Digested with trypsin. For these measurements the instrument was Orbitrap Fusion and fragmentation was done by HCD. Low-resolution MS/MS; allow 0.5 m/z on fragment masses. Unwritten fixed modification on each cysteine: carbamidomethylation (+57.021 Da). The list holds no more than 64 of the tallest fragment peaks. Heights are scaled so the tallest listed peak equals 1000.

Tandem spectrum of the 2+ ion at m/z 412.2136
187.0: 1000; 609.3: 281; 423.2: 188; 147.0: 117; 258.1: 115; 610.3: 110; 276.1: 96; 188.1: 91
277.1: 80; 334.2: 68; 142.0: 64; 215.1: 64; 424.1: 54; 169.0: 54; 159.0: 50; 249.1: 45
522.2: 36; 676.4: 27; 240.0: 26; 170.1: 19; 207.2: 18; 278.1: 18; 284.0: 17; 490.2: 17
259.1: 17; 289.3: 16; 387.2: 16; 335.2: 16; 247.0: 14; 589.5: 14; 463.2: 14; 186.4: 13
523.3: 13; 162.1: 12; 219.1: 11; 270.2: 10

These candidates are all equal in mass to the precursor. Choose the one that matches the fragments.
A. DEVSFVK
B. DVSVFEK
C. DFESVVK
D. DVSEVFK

B = DVSVFEK.

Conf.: high
Annotation:
147.0	y1 +K
276.1	y2 +E
423.2	y3 +F
522.2	y4 +V
609.3	y5 +S
215.1	b2 +DV
258.1	y2-18
187.0	a2
424.1	y3 M+1
523.3	y4 M+1
610.3	y5 M+1